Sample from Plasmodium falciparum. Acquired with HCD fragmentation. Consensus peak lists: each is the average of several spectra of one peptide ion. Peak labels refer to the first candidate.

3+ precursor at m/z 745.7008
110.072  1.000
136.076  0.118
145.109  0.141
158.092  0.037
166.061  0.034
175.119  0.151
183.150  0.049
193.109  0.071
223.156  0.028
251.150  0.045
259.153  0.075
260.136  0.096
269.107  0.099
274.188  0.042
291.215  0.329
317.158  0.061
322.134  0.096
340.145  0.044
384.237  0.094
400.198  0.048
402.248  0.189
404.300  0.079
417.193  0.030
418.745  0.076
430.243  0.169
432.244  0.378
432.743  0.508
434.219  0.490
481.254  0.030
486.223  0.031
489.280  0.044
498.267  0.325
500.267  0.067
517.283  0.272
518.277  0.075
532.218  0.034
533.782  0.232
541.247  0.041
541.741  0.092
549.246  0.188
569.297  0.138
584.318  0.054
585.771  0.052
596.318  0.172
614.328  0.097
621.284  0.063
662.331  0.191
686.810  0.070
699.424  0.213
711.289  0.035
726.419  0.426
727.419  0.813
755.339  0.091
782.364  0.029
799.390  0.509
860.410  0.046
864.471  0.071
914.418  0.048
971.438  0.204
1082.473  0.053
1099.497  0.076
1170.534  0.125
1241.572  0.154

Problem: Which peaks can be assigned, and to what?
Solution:
H immonium	110.072
y6	799.390
y3	434.219
b7++	432.244
y8	971.438
y5	662.331
y4	549.246
b5-NH3	596.318
y11	1241.572
y1	175.119
tag ion	145.109
y10	1170.534
internal-HM	269.107
y9-NH3++	541.741
y13++	755.339
y9	1099.497
b1	259.153
y12++	686.810
y11++	621.284
y9-NH3	1082.473
y10++	585.771
y6++	400.198
y7	914.418
y15++	860.410
internal-IH	251.150
internal-HMA	340.145
y2	274.188
y9-H2O++	541.247
y1-NH3	158.092
y4-NH3	532.218
y8++	486.223
y3-NH3	417.193
y6-NH3	782.364
internal-IH-CO	223.156

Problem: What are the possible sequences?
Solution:
1) [iTRAQ4plex]-NGLSPIHMAAQGDHLDC[Carbamidomethyl]VR (very high)

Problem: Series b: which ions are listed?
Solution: b1 and b7.

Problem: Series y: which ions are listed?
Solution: y1, y2, y3, y4, y5, y6, y7, y8, y9, y10, y11, y12, y13 and y15.

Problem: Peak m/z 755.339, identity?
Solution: At m/z 755.339 the ion is y13++, which denotes the last 13 residues (HMAAQGDHLDCVR), charge 2+.